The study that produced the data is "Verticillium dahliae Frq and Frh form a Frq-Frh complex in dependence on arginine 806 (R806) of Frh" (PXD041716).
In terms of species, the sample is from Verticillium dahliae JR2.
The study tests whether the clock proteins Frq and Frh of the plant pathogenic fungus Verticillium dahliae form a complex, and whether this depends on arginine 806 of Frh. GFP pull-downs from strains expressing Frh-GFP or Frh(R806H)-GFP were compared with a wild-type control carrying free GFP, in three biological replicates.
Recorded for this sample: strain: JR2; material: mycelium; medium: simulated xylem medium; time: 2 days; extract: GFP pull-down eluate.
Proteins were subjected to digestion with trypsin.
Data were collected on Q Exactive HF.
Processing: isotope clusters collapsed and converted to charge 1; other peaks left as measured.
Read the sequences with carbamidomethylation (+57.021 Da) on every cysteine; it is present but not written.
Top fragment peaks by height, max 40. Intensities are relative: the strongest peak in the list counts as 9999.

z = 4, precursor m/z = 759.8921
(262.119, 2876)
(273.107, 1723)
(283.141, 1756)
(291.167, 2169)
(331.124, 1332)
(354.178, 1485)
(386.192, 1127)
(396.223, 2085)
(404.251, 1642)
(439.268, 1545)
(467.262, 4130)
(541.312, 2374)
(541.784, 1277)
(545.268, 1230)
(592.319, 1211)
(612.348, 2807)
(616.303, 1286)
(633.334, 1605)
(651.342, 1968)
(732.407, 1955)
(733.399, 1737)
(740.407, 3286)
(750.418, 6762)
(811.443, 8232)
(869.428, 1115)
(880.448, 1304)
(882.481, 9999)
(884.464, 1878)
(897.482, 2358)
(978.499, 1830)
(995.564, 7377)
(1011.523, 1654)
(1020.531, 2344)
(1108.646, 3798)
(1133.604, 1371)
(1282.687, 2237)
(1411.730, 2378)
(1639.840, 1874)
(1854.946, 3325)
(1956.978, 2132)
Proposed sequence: [+42.0106]-APANLPSVFNATSQDIEMLLAAQAHIGSK
Match probability: 0.90
Elemental formula: C133H214N36O43S | Theoretical neutral mass: 3035.5386 Da | Error: +0.2 ppm | Intensity explained: 49% | Cleavages seen: 9 of 28 | Taxon: Verticillium dahliae | Residues the ladder does not order: A1-M18, G27-K29
Annotated peaks: y3 (291.167) | y4 (404.251) | y5 (541.312) | y6 (612.348) | y7 (740.407) | y8 (811.443) | y9 (882.481) | y10 (995.564) | y11 (1108.646) | y14-H2O^2 (732.407) | internal-FN (262.119) | internal-PAN (283.141) | internal-SQD (331.124) | internal-PANL (396.223)